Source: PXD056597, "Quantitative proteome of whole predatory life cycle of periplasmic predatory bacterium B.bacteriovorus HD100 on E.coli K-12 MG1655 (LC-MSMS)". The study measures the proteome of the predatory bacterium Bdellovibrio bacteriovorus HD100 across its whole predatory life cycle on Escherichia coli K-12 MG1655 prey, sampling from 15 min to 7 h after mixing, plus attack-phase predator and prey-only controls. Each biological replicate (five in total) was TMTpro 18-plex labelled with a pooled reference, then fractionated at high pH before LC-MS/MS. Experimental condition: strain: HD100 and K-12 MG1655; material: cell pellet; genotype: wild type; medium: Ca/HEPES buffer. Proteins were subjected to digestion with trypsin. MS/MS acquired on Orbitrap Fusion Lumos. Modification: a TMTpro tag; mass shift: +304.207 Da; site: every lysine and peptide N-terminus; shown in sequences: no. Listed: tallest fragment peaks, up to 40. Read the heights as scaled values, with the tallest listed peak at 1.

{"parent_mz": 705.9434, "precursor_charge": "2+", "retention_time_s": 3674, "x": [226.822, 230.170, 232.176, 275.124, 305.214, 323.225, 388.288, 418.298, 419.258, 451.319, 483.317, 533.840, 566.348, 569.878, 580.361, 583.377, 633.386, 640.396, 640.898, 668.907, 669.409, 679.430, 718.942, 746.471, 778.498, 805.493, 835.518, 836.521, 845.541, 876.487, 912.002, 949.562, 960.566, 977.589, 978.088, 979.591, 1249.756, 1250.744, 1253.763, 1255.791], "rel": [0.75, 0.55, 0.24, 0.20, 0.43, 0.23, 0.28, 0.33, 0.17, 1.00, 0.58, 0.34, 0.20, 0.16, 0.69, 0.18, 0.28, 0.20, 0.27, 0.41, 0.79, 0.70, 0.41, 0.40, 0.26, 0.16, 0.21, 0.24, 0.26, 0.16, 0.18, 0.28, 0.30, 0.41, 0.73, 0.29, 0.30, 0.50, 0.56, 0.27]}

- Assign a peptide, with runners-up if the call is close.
  NTLLVDK
Match confidence: 98%

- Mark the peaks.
  intact tag 305.214 | b1 419.258 | y1 451.319 | y2 566.348 | b3 633.386 | b4 746.471 | y4 778.498 | b5 845.541 | b6 960.566

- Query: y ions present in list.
  y1, y2 and y4.

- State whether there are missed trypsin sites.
  No missed sites.

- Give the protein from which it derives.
  DNA-directed RNA polymerase subunit beta (rpoB, Q6MJ09), residues 369 to 375.

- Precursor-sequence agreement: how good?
  The error is -1.2 ppm relative to the theoretical m/z of 705.9442.